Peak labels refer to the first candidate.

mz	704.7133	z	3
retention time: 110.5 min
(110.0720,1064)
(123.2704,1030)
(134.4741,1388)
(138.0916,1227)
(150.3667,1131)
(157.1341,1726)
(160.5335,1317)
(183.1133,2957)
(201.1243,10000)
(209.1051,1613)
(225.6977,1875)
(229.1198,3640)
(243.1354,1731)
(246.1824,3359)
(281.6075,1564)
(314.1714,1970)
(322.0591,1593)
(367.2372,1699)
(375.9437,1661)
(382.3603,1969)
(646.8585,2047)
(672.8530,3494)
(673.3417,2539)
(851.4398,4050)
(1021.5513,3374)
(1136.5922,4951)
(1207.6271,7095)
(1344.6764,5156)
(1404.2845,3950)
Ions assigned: 246.1824 y2 | 851.4398 y7 | 1021.5513 y9 | 1136.5922 y10 | 1207.6271 y11 | 1344.6764 y12 | 672.8530 y12++ | 229.1198 b2 | 201.1243 a2 | 209.1051 int(HA) | 243.1354 int(LE) | 314.1714 int(ALE) | 110.0720 imm(H)
Candidates:
#1 EVALEILHAN[Deamidated]GIYDVEVVK, probability 0.85
#2 something unlisted, probability 0.15
PTMs: deamidation on N10; Elemental formula: C96H154N22O31; Calculated mass: 2111.1150 Da; Mass error: +1.4 ppm; Share of listed intensity explained: 63%; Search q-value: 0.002; Neutral mass: 2111.118 Da

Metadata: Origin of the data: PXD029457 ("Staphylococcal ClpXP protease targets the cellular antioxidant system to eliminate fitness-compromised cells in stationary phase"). Species sampled: Staphylococcus aureus. Proteins were digested with trypsin. Source instrument: Orbitrap Fusion Lumos.